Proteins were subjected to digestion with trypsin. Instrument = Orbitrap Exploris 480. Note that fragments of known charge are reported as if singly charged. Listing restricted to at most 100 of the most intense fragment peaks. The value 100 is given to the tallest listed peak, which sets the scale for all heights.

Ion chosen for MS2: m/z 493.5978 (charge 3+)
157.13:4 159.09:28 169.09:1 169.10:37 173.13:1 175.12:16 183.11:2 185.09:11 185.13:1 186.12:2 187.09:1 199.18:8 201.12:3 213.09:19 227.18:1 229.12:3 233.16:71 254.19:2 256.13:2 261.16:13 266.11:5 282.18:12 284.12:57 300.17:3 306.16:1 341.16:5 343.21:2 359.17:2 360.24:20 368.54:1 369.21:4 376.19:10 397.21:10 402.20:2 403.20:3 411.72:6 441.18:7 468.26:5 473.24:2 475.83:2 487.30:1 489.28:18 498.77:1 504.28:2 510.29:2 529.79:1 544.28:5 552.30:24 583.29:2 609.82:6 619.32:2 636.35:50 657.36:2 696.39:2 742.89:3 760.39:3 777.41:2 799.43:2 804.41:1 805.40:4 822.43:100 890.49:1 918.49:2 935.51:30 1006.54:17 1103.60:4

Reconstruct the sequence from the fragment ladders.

Precursor record: m/z 493.5978 | charge 3+ | neutral mass 1477.772 Da.

y-ion series, C-terminus onward, starting at 19.018 (water plus a proton):
y1 175.12: +156.10 = R
y2 360.24: +185.12 = K(+57.02)
y3 489.28: +129.04 = E
y4 636.35: +147.07 = F
y5 822.43: +186.08 = W
y6 935.51: +113.08 = L/I
y7 1006.54: +71.03 = A
y8 1103.60: +97.06 = P
Step from the last y ion to MH+: 375.18 = a stretch of undetermined residues

Series: b; read from: N-terminus; start: a proton (1.007):
b2 261.16: +260.15 = a gap that fits F + L/I (order open)
b3 376.19: +115.03 = D
b4 473.24: +97.05 = P
b5 544.28: +71.04 = A
b6 657.36: +113.08 = L/I

From these steps alone: [260.15]DPALWFEK[+57.0215]R. L stands for leucine or isoleucine, which have the same mass.

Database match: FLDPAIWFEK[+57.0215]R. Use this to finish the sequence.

FL weighs 260.152, for the gap of 260.15.
Whole peptide: calculated 1477.772 Da, measured 1477.772.

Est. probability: 0.90
Identified fragments: AI-CO internal = 157.13, immonium W = 159.09, PA internal = 169.10, y1 = 175.12, DP-CO internal = 185.09, AI internal = 185.13, LD-CO internal = 201.12, DP internal = 213.09, LD internal = 229.12, a2 = 233.16, b2 = 261.16, PAI internal = 282.18, DPA internal = 284.12, IW internal = 300.17, y2-NH3 = 343.21, y2 = 360.24, y8^3 = 368.54, b3 = 376.19, LDPA internal = 397.21, y5-NH3^2 = 403.20, y5^2 = 411.72, y6^2 = 468.26, b4 = 473.24, y3 = 489.28, b5 = 544.28, y8^2 = 552.30, y9^2 = 609.82, y4-NH3 = 619.32, y4 = 636.35, b6 = 657.36, y5-H2O = 804.41, y5-NH3 = 805.40, y5 = 822.43, y6-NH3 = 918.49, y6 = 935.51, y7 = 1006.54, y8 = 1103.60